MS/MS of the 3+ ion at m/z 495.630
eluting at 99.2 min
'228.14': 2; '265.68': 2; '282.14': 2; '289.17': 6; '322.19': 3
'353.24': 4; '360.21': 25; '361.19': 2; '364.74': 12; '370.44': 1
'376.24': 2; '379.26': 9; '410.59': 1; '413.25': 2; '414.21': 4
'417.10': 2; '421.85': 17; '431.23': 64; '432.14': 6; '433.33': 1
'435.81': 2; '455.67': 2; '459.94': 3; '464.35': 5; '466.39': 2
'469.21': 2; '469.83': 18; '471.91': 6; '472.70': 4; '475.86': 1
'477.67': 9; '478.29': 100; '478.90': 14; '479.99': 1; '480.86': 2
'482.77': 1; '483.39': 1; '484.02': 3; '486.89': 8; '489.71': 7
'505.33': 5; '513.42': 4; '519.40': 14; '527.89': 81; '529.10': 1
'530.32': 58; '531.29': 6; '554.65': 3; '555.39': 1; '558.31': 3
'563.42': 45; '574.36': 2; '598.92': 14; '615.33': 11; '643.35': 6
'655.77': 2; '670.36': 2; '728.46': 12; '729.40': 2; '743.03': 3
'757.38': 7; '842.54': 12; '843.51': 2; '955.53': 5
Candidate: [+229.1629]-AGSLGINLVAANR
Match confidence: 0.99
Modified residues: a TMT 6/10/11-plex tag on the N-terminus
Molecular formula: C61[13C]4H114N19[15N]O19
Calculated monoisotopic mass: 1483.8674 Da
Intensity explained: 79%
Source protein: Transcriptional regulator ATRX (ATRX, P46100)
Residues whose order the peaks leave open: A1-L4, N12-R13
Marked peaks:
* 289.17 = y2
* 322.19 = y6++
* 360.21 = y3
* 361.19 = y3 iso1
* 364.74 = b6++
* 379.26 = y7++
* 414.21 = y4-NH3
* 421.85 = b7++
* 431.23 = y4
* 432.14 = y4 iso1
* 464.35 = y9++
* 478.29 = b8++
* 527.89 = b9++
* 530.32 = y5
* 531.29 = y5 iso1
* 558.31 = b4
* 563.42 = b10++
* 598.92 = b11++
* 615.33 = b5
* 643.35 = y6
* 728.46 = b6
* 729.40 = b6 iso1
* 757.38 = y7
* 842.54 = b7
* 843.51 = b7 iso1
* 955.53 = b8

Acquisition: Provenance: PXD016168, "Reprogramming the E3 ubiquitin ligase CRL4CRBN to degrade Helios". The sample was obtained from Homo sapiens. The sample: run type: fraction series; strain: Jurkat; material: cells; health: T-cell acute lymphoblastic leukemia cell line; time: 4 hours; tmt channels: vehicle (DMSO) x3, ALV1 1 µM, ALV2 1 µM; fraction: 5. The digesting enzyme was trypsin. Data were collected with CID fragmentation on Orbitrap Fusion Lumos. The fragment scans are low resolution (about ±0.5 m/z).